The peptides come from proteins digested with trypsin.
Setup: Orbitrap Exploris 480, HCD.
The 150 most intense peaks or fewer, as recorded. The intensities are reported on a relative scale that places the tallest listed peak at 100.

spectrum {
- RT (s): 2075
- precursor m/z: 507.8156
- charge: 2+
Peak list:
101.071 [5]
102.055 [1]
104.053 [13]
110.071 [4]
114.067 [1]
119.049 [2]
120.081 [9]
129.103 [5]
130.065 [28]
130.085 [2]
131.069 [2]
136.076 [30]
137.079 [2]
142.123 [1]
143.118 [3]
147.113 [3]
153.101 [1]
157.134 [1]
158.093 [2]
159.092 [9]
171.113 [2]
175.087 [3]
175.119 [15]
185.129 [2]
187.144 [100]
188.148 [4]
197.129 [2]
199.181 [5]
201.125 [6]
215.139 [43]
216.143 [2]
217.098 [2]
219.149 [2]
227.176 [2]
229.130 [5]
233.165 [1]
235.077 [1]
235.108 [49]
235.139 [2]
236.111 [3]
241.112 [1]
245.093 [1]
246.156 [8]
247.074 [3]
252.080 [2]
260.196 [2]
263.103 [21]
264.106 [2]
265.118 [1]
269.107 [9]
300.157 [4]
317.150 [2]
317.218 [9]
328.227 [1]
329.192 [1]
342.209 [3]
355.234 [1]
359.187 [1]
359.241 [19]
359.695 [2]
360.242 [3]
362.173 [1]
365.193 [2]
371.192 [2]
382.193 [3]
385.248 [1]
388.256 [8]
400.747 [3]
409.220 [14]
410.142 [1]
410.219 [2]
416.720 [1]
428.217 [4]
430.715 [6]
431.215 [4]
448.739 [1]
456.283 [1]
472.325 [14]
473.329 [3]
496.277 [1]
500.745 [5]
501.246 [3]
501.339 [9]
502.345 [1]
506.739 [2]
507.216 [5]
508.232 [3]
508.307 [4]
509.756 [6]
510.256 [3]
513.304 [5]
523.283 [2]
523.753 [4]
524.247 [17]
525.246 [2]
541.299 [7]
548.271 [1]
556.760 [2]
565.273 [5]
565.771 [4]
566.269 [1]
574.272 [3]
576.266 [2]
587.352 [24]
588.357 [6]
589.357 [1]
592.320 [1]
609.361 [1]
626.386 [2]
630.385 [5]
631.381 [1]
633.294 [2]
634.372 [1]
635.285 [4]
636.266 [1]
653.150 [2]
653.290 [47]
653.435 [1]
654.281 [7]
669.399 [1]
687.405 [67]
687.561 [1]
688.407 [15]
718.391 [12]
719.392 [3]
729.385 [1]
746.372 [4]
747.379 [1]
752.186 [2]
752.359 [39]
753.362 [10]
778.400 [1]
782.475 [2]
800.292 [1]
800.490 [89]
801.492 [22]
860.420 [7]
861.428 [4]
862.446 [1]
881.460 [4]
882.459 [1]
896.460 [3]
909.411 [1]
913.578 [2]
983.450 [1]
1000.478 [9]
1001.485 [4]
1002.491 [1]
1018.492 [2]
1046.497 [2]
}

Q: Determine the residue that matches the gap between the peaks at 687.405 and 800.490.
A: The spacing comes out at 113.085. That corresponds to leucine or isoleucine (L/I), residue mass 113.084.

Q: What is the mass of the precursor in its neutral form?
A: The neutral mass is 1013.617 Da, from (m/z − 1.00728) × 2.

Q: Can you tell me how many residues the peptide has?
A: 10 residues.

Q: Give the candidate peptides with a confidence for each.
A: {"TLIGELAGIK": "near certain"}

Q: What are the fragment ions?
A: 102.055: E immonium | 129.103: y1-H2O | 130.085: y1-NH3 | 147.113: y1 | 187.144: a2 | 188.148: a2 isotope | 197.129: b2-H2O | 215.139: b2 | 216.143: b2 isotope | 260.196: y2 | 300.157: internal IGE | 317.218: y3 | 328.227: b3 | 355.234: internal LAGI | 371.192: internal GELA | 385.248: b4 | 388.256: y4 | 400.747: y8(2+) | 496.277: b5-H2O | 501.339: y5 | 502.345: y5 isotope | 609.361: b6-H2O | 630.385: y6 | 669.399: y7-H2O | 687.405: y7 | 688.407: y7 isotope | 782.475: y8-H2O | 800.490: y8 | 801.492: y8 isotope | 913.578: y9
Apparently also in the isolation window: MHLGHGLNWTYMDIIAR (4+), giving 175.119: y1 | 246.156: y2 | 269.107: b2 | 359.241: y3 | 382.193: b3 | 472.325: y4 | 587.352: y5 | 633.294: b6 | 718.391: y6 | 860.420: b8 | 881.460: y7 | 1046.497: b9